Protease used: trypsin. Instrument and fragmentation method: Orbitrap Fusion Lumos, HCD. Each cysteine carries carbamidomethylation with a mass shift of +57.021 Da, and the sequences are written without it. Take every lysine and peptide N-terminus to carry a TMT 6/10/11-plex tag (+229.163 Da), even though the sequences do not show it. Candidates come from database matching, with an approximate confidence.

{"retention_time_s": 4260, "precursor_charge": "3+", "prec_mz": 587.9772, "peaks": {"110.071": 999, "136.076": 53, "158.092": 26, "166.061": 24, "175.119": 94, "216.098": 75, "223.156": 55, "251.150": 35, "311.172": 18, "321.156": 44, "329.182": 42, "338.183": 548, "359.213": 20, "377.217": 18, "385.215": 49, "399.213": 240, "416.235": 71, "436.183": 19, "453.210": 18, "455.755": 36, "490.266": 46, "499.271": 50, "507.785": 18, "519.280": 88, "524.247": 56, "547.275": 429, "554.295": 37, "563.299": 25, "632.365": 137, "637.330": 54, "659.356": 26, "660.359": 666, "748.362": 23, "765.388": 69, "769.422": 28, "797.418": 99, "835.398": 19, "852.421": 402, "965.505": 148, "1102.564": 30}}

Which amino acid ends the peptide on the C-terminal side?
That is arginine (R).

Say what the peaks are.
y1 +R = 175.119; y2 +Y = 338.183; y3 +D = 453.210; y4 +A = 524.247; y5 +I = 637.330; y6 +Q = 765.388; y7 +S = 852.421; y8 +I = 965.505; y9 +H = 1102.564; b1 +E = 359.213; b2 +G = 416.235; b3 +M = 547.275; b4 +I = 660.359; b5 +H = 797.418; b5++ = 399.213; b6++ +I = 455.755; b7++ +S = 499.271; b8++ +Q = 563.299; y1-NH3 = 158.092; y2-NH3 = 321.156; y3-NH3 = 436.183; y6-NH3 = 748.362; y7-NH3 = 835.398; b7-H2O++ = 490.266; b8-H2O++ = 554.295; a3 = 519.280; a4 = 632.365; a5 = 769.422; int. SQ = 216.098; int. IH-CO = 223.156; int. IH = 251.150; int. ISQ-H2O = 311.172; int. ISQ = 329.182; immonium H = 110.071; immonium Y = 136.076

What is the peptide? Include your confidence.
  EGMIHISQIADYR (99%)

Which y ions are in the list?
y1, y2, y3, y4, y5, y6, y7, y8 and y9.

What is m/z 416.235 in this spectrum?
The ion b2 accounts for m/z 416.235: the first 2 residues (EG), charge 1+.